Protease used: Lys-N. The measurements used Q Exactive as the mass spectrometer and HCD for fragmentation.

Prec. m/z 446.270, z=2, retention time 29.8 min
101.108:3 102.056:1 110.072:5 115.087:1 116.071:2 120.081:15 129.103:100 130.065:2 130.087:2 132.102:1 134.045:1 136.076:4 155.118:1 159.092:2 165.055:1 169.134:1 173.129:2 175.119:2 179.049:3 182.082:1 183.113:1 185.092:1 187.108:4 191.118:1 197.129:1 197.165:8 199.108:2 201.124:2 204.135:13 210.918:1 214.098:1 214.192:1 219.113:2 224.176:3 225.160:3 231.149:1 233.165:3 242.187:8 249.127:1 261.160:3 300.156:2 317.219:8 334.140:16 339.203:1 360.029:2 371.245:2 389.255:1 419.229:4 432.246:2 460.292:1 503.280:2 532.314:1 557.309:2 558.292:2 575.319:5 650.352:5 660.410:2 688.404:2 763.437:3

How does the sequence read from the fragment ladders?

Precursor m/z 446.270 at 2+ works out to 890.525 Da neutral mass.

y ions in order from the C-terminus, measured from water plus a proton (19.018):
y2 204.135: +185.117 = maybe G + K; order not shown
y3 317.219: +113.084 = L/I
y4 432.246: +115.027 = D
y5 503.280: +71.034 = A
y6 650.352: +147.072 = F
y7 763.437: +113.085 = L/I
Intact peptide (MH+) less the final y ion: 128.10 = K

From the N-terminus, the b series, with one proton (1.007) as its origin:
b2 242.187: +241.180 = maybe K + L/I; order not shown
b3 389.255: +147.068 = F
b4 460.292: +71.037 = A
b5 575.319: +115.027 = D
b6 688.404: +113.085 = L/I
The gap from the last b ion to the whole peptide (MH+, less water) is 185.12, which corresponds to maybe G + K; order not shown

Result: KLFADL[gap 185.117], incomplete where a mass is shown. I and L are not distinguished.

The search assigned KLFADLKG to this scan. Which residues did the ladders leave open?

185.117 = KG (calculated 185.116)
Calculated mass 890.523 Da; observed 890.525 Da.

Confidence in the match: secure
Ions assigned:
* 101.108 = a1
* 120.081 = imm(F)
* 187.108 = y2-NH3
* 204.135 = y2
* 214.192 = a2
* 224.176 = b2-H2O
* 225.160 = b2-NH3
* 242.187 = b2
* 300.156 = int ADL
* 317.219 = y3
* 334.140 = int FAD
* 371.245 = b3-H2O
* 389.255 = b3
* 432.246 = y4
* 460.292 = b4
* 503.280 = y5
* 557.309 = b5-H2O
* 558.292 = b5-NH3
* 575.319 = b5
* 650.352 = y6
* 660.410 = a6
* 688.404 = b6
* 763.437 = y7